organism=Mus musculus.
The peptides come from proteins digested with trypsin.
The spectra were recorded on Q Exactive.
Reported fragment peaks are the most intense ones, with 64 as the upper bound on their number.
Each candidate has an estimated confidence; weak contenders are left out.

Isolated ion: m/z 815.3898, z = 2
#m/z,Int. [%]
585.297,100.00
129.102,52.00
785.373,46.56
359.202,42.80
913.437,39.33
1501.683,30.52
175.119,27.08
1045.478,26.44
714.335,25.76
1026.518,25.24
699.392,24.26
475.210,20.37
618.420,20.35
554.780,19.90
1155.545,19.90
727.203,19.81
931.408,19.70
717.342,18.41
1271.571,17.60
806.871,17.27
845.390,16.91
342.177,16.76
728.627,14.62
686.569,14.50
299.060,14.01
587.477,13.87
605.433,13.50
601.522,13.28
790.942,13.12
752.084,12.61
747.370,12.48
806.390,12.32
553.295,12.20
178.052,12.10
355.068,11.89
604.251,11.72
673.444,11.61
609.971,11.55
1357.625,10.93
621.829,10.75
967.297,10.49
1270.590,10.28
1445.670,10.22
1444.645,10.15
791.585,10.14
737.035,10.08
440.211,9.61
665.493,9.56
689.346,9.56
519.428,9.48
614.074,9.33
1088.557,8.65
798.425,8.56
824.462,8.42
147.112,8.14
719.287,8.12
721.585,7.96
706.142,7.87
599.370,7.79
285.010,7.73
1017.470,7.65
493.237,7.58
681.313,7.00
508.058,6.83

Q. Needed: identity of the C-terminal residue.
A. R, that is, arginine.

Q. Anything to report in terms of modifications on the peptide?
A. Modifications to report: none.

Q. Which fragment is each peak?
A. y1 = 175.119 | b4-H2O = 342.177 | y3 = 359.202 | b5 = 475.210 | y5 = 585.297 | b6 = 604.251 | a7 = 689.346 | y6 = 714.335 | b7 = 717.342 | y7 = 785.373 | p-H2O^2 = 806.390 | p-NH3^2 = 806.871 | b8 = 845.390 | y8 = 913.437 | y9 = 1026.518 | b10 = 1045.478 | y10 = 1155.545 | y11 = 1270.590 | b12 = 1271.571 | y12 = 1357.625 | y13 = 1444.645 | y14 = 1501.683

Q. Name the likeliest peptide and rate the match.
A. KGSSDELQAEPEPSR 0.99